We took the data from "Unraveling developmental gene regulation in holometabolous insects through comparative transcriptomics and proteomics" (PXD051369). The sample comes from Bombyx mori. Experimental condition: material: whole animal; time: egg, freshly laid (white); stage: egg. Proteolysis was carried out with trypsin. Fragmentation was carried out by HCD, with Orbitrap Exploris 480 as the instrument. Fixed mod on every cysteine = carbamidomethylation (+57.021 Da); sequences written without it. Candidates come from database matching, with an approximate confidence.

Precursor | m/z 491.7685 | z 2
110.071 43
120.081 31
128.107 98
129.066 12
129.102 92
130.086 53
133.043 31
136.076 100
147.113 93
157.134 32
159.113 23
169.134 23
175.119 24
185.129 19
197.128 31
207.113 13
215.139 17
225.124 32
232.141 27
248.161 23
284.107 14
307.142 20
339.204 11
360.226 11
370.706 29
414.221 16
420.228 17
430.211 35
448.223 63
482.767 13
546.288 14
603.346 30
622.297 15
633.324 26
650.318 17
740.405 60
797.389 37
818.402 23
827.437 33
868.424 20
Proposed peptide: [+42.0106]-LSHNQLTK
Confidence in the match: 80%
Not ruled out: none in contention
Precursor neutral mass: 981.522 Da
Fragment matches: H immonium (110.071); a1 (128.107); y1-H2O (129.102); y1-NH3 (130.086); y1 (147.113); a2 (215.139); b2-H2O (225.124); y2 (248.161); y6++ (370.706); y7++ (414.221); precursor-H2O++ (482.767); y5 (603.346); b5 (622.297); y6 (740.405); y7 (827.437)